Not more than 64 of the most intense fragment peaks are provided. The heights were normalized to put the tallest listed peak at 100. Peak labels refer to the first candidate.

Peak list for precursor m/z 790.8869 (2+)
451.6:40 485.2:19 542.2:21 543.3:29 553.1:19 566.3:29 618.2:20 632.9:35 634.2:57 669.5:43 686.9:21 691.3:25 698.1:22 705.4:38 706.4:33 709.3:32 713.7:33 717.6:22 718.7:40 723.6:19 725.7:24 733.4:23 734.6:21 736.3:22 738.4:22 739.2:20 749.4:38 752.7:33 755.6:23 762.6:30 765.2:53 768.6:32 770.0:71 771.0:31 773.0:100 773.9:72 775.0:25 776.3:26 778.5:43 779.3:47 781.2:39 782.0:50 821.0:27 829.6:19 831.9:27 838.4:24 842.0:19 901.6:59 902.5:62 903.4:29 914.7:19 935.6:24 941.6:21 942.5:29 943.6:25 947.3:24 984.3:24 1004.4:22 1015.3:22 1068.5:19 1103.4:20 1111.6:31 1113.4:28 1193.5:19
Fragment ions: y4 = 566.3, y8 = 1004.4, y9 = 1103.4, y11^2 = 698.1, b5 = 634.2, b6 = 705.4, precursor-H2O^2 = 782.0
Suggested sequence: WYQVGAFYPFFR
Assignment confidence: 90%
Next best: none found
Elemental formula: C82H101N17O16
Calculated monoisotopic mass: 1579.7612 Da
Error: -1.2 ppm
Explained intensity: 12%
Precursor neutral mass: 1579.759 Da

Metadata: Enzyme: trypsin. The spectra were recorded with CID fragmentation. Fragment masses are of low resolution, good to about 0.5 m/z.